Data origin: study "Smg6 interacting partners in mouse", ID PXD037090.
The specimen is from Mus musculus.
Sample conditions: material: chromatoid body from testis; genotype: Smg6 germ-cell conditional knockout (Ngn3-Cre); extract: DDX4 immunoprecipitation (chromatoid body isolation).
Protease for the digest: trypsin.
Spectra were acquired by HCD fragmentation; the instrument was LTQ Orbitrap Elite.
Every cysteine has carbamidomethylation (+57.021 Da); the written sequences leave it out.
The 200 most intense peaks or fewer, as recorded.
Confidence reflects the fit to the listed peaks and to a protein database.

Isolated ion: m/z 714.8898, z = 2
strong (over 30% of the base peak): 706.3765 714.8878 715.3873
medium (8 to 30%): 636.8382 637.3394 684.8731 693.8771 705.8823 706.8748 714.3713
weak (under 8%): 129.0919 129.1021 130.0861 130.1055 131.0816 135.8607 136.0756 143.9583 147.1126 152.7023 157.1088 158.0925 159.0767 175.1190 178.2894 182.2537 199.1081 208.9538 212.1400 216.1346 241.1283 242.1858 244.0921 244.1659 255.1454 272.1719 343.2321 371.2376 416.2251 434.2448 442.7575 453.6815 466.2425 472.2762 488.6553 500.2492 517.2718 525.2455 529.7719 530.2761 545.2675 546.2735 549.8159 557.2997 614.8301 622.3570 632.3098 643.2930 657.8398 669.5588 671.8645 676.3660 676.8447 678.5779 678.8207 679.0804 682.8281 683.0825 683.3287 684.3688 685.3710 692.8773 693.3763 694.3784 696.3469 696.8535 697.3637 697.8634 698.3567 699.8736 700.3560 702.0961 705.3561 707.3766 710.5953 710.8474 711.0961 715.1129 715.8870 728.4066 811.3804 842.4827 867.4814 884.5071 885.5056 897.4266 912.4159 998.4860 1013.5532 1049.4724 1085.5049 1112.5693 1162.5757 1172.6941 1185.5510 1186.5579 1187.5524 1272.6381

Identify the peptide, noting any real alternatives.
SATREPPYRVPR (confidence 99%)

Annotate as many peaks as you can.
714.8878 precursor(2+), 715.3873 precursor(2+) M+1, 706.3765 precursor-NH3(2+), 706.8748 precursor-NH3(2+) M+1, 705.8823 precursor-H2O(2+), 545.2675 b5, 884.5071 y7, 175.1190 y1, 517.2718 a5, 416.2251 b4, 885.5056 y7 M+1, 272.1719 y2, 715.8870 precursor(2+) M+2, 867.4814 y7-NH3, 442.7575 y7(2+), 529.7719 b9(2+), 255.1454 y2-NH3, 1013.5532 y8, 530.2761 b9(2+) M+1, 707.3766 precursor-NH3(2+) M+2, 158.0925 y1-NH3, 546.2735 b5 M+1, 371.2376 y3, 136.0756 imm. Y, 434.2448 y7-NH3(2+), 131.0816 a2, 159.0767 b2, 157.1088 y1-H2O

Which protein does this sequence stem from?
Matrin-3 (Matr3, Q8K310), residues 164 to 175 (not unique: other genes encoding it, 1).